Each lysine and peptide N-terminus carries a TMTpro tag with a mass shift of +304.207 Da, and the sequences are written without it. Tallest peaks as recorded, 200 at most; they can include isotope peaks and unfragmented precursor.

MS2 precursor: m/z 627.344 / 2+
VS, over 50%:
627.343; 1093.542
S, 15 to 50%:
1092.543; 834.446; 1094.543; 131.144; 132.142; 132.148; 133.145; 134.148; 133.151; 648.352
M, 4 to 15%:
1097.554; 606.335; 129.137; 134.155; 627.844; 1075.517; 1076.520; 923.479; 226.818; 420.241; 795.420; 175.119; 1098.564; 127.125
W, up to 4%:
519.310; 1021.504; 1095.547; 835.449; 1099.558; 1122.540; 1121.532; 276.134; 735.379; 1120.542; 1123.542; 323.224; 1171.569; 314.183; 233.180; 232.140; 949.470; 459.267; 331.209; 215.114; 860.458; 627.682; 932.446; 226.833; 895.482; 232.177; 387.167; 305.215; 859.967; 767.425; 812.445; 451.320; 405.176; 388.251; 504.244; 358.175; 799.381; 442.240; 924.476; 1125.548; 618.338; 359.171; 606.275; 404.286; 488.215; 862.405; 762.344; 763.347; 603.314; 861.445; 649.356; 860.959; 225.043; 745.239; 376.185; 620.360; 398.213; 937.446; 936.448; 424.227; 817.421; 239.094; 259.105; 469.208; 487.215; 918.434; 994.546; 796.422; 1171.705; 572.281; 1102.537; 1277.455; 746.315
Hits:
1) DVEFQVGR - confident
Mods: only the fixed ones; Molecular formula: C49[13C]7H89N13[15N]2O17; Theoretical neutral mass: 1252.6736 Da; Share of listed intensity explained: 61%; Bonds covered: 7 of 7; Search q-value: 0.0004; Observed mass: 1252.673 Da
Annotation: 175.119 y1 +R; 232.140 y2 +G; 331.209 y3 +V; 459.267 y4 +Q; 606.335 y5 +F; 735.379 y6 +E; 834.446 y7 +V; 420.241 b1 +D; 519.310 b2 +V; 648.352 b3 +E; 795.420 b4 +F; 923.479 b5 +Q; 215.114 y2-17; 314.183 y3-17; 442.240 y4-17; 817.421 y7-17; 620.360 a3; 767.425 a4; 895.482 a5; 618.338 precursor-18^2; 627.343 precursor^2; 358.175 int VEF-18; 376.185 int VEF; 387.167 int EFQ-18; 405.176 int EFQ; 504.244 int VEFQ; 305.215 tag ion; 127.125 tag reporter; 129.137 tag reporter; 131.144 tag reporter; 132.142 tag reporter; 132.148 tag reporter; 133.145 tag reporter; 133.151 tag reporter; 134.148 tag reporter; 134.155 tag reporter; 627.844 precursor^2 iso1; 649.356 b3 iso1; 796.422 b4 iso1; 835.449 y7 iso1; 924.476 b5 iso1

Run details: Digestion: trypsin. Data were collected on Orbitrap Fusion Lumos.